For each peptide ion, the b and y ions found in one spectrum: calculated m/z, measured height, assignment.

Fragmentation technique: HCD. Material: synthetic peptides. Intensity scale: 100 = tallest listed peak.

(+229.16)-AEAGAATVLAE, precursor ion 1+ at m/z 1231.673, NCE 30
```text
301.207 14% b(1)
430.250 36% b(2)
501.287 28% b(3)
558.308 25% b(4)
629.346 58% b(5)
700.383 70% b(6)
801.430 100% b(7)
900.499 91% b(8)
1013.583 84% b(9)
1084.620 42% b(10)
```

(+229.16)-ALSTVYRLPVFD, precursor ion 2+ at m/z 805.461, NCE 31
```text
281.113 12% y(2)
301.207 34% b(1)
414.291 24% b(2)
477.234 19% y(4)
501.323 11% b(3)
510.806 34% b(7)^2
567.348 22% b(8)^2
590.318 5% y(5)
602.371 10% b(4)
615.874 9% b(9)^2
665.408 44% b(10)^2
701.440 21% b(5)
738.942 100% b(11)^2
746.420 4% y(6)
864.503 6% b(6)
909.483 8% y(7)
1008.551 5% y(8)
1020.604 5% b(7)
1109.599 8% y(9)
1133.688 5% b(8)
1196.631 19% y(10)
1309.715 19% y(11)
1329.809 2% b(10)
```

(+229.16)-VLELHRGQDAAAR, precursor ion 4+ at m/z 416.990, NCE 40
```text
175.119 55% y(1)
246.156 19% y(2)
317.193 28% y(3)
326.541 1% b(6)^3
327.837 4% y(9)^3
329.239 100% b(1)
388.230 38% y(4)
411.258 2% b(5)^2
422.723 12% y(8)^2
426.577 2% b(9)^3
442.323 60% b(2)
489.308 2% b(6)^2
491.252 20% y(9)^2
503.257 7% y(5)
517.819 3% b(7)^2
547.794 6% y(10)^2
571.365 45% b(3)
581.848 3% b(8)^2
612.316 2% y(11)^2
639.362 8% b(9)^2
668.858 2% y(12)^2
684.449 9% b(4)
688.337 18% y(7)
821.508 1% b(5)
```

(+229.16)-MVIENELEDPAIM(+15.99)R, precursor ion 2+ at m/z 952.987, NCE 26
```text
175.119 6% y(1)
322.154 1% y(2)
361.211 13% b(1)
460.279 17% b(2)
573.363 12% b(3)
603.328 100% y(5)
702.406 12% b(4)
718.355 4% y(6)
816.449 5% b(5)
847.398 2% y(7)
945.491 15% b(6)
960.482 3% y(8)
1058.575 5% b(7)
1089.525 1% y(9)
1187.618 9% b(8)
1203.567 4% y(10)
1302.645 92% b(9)
1332.610 3% y(11)
1445.694 4% y(12)
1470.735 2% b(11)
1544.762 3% y(13)
1583.819 1% b(12)
```

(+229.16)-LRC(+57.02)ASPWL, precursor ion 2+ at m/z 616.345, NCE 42
```text
132.102 23% y(1)
318.181 46% y(2)
343.254 37% b(1)
365.715 26% b(4)^2
409.231 100% b(5)^2
415.234 34% y(3)
457.758 70% b(6)^2
499.355 22% b(2)
550.797 23% b(7)^2
659.386 9% b(3)
730.423 15% b(4)
817.455 64% b(5)
889.435 11% y(7)
914.508 11% b(6)
```

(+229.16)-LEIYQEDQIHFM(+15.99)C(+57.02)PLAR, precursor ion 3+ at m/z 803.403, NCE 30
```text
175.119 31% y(1)
246.156 8% y(2)
343.254 33% b(1)
456.293 27% y(4)
472.297 44% b(2)
524.247 52% y(8)^2
580.789 6% y(9)^2
585.381 100% b(3)
616.324 31% y(5)
644.818 4% y(10)^2
702.332 6% y(11)^2
748.444 81% b(4)
749.891 38% b(10)^2
763.359 27% y(6)
823.425 17% b(11)^2
876.503 58% b(5)
896.943 8% b(12)^2
910.427 54% y(7)
912.414 6% y(14)^2
976.958 8% b(13)^2
1005.545 31% b(6)
1047.486 44% y(8)
1082.026 4% b(15)^2
1117.545 4% b(16)^2
1120.572 88% b(7)
1160.570 8% y(9)
1248.631 94% b(8)
1288.629 2% y(10)
1361.715 56% b(9)
1403.656 4% y(11)
```

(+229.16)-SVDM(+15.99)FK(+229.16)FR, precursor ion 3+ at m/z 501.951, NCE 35
```text
175.119 25% y(1)
317.202 7% b(1)
322.187 4% y(2)
340.226 3% y(3)^2
413.760 7% y(4)^2
416.271 9% b(2)
487.278 39% y(5)^2
531.298 100% b(3)
591.833 15% b(6)^2
665.367 6% b(7)^2
678.333 4% b(4)
```

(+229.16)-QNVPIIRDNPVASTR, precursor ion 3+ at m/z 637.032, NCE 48
```text
175.119 56% y(1)
276.167 8% y(2)
315.682 1% y(6)^2
358.229 41% b(1)
363.199 8% y(3)
434.236 12% y(4)
472.272 100% b(2)
508.268 1% y(9)^2
525.835 3% b(7)^2
533.304 7% y(5)
571.340 60% b(3)
583.348 14% b(8)^2
630.357 23% y(6)
640.370 29% b(9)^2
668.393 6% b(4)
669.878 2% y(12)^2
688.896 4% b(10)^2
744.400 24% y(7)
776.434 1% y(14)^2
781.477 13% b(5)
859.427 7% y(8)
894.561 2% b(6)
1279.732 2% b(9)
```

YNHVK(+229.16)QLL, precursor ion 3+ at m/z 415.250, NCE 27
```text
132.102 37% y(1)
245.186 17% y(2)
278.114 4% b(2)
415.172 13% b(3)
436.253 50% b(5)^2
483.819 3% y(6)^2
500.282 100% b(6)^2
514.241 6% b(4)
540.840 10% y(7)^2
556.824 27% b(7)^2
730.502 3% y(4)
```